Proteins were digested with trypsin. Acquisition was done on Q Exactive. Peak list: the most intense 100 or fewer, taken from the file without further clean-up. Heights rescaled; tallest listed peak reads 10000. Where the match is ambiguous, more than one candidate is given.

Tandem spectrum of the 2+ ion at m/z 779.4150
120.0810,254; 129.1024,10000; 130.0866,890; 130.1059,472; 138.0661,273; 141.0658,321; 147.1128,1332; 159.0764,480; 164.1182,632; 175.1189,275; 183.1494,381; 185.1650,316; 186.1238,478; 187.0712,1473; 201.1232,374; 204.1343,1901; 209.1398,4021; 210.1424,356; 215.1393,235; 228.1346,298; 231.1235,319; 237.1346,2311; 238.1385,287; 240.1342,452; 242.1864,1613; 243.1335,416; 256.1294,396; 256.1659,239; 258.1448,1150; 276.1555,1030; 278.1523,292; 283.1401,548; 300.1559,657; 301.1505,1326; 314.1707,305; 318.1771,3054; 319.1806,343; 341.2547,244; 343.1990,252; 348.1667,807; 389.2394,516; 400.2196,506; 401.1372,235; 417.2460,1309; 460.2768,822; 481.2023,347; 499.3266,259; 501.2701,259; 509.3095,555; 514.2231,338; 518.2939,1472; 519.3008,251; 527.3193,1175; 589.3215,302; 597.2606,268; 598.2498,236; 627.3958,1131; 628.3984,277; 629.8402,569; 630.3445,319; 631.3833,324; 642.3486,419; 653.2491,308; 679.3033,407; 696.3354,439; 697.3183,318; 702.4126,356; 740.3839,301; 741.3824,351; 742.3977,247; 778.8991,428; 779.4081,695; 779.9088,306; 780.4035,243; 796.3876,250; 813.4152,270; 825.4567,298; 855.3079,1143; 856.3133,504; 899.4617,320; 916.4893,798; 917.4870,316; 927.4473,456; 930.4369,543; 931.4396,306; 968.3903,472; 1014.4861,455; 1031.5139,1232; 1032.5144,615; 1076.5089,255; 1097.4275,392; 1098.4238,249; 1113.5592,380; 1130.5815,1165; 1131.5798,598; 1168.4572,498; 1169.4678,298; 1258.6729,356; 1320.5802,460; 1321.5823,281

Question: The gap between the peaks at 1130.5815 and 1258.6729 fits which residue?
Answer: Spacing 128.0914 -> lysine (K), residue mass 128.0950.

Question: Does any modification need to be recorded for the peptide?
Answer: No modifications to list.

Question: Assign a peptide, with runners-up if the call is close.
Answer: GEIKVDGNNLTVNGK
P(correct): 99%

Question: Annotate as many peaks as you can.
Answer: y1 (147.11); y2 (204.13); y3 (318.18); y4 (417.25); y5 (518.29); y6 (631.38); y9 (916.49); y10 (1031.51); y11 (1130.58); y12 (1258.67); y12^2+ (629.84); b2 (187.07); b3 (300.16); b5 (527.32); b6 (642.35); b8 (813.42); b9 (927.45); y1-18 (129.10); y1-17 (130.09); y2-18 (186.12); y3-17 (301.15); y4-17 (400.22); y5-17 (501.27); y9-17 (899.46); y10-17 (1014.49); y11-17 (1113.56); y14-17^2+ (742.40); b5-18 (509.31); b8-17 (796.39); a2 (159.08); a5 (499.33); int. IKV (341.25); int. KVD (343.20); y1-18 isotope (130.11); y3 isotope (319.18); y5 isotope (519.30); y12^2+ isotope (630.34); y9 isotope (917.49); y10 isotope (1032.51); y11 isotope (1131.58)

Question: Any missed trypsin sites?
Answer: The enzyme failed to cut after K4, giving a count of 1.

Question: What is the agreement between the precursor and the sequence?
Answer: Error -0.2 ppm vs. calculated m/z 779.4152.

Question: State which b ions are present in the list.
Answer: b2, b3, b5, b6, b8 and b9.

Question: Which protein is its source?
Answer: Glyceraldehyde-3-phosphate dehydrogenase (AA0117_g4733, A0A4Q4NLH0, Alternaria alternata), residues 96 to 110; number of other genes with the same peptide: 12.